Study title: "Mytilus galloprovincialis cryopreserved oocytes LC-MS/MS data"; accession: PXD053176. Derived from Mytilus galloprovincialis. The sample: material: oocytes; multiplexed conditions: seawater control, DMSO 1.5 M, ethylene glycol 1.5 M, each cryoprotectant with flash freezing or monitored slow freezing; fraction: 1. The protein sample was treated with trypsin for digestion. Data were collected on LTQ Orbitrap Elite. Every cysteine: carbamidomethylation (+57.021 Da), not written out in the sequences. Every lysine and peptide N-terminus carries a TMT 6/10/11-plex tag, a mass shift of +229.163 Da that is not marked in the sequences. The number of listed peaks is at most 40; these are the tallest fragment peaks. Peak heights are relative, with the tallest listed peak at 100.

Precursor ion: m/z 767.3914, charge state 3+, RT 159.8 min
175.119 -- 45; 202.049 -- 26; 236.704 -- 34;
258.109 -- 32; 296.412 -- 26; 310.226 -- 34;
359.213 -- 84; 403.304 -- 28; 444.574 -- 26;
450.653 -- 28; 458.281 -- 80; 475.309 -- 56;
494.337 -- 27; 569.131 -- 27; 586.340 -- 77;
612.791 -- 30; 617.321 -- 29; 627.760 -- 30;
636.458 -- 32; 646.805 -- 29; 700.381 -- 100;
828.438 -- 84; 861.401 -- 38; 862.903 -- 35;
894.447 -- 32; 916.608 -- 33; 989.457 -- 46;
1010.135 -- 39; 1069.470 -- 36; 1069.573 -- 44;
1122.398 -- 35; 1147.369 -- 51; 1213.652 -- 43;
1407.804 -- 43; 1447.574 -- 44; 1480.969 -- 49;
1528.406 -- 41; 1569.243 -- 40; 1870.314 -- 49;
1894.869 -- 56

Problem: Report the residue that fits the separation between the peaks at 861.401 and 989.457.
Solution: The difference is 128.056, which corresponds to glutamine (Q), residue mass 128.059.

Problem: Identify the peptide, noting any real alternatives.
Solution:
* EVQNQIQELQEDLEAER, 99%

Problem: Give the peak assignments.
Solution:
- y1, 175.119
- b1, 359.213
- b2, 458.281
- b3, 586.340
- y5, 617.321
- b4, 700.381
- b5, 828.438
- y7, 861.401
- y8, 989.457
- b7, 1069.573

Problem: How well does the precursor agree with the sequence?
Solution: We calculate m/z 767.3904, so the error is +1.3 ppm.